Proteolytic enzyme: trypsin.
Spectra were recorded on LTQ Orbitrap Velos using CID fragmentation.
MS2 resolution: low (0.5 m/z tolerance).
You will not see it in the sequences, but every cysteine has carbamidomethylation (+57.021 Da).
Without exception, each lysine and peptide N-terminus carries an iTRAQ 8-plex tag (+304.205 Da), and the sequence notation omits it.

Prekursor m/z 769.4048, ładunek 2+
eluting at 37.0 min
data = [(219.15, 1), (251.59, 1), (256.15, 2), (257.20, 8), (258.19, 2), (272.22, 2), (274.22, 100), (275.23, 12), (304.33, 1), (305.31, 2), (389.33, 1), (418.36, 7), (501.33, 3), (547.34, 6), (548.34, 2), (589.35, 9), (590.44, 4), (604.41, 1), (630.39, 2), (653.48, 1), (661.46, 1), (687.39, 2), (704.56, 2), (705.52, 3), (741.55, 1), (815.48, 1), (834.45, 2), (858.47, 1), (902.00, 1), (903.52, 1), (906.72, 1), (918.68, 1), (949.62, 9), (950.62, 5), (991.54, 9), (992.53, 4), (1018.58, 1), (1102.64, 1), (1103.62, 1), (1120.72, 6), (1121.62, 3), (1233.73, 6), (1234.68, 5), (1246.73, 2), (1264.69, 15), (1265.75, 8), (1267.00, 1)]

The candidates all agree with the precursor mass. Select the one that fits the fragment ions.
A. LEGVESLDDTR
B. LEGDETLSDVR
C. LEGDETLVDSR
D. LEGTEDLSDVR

Candidate D. Counting the matched b and y ions gives 5 for A, 10 for B, 7 for C and 13 for D.

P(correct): 99%
Explained peaks:
257.20  y2-NH3
274.22  y2
418.36  b1
547.34  b2
548.34  b2+i
589.35  y5
590.44  y5+i
704.56  y6
705.52  b4
949.62  b6
950.62  b6+i
991.54  y9
992.53  y9+i
1120.72  y10
1246.73  b9-H2O
1264.69  b9
1265.75  b9+i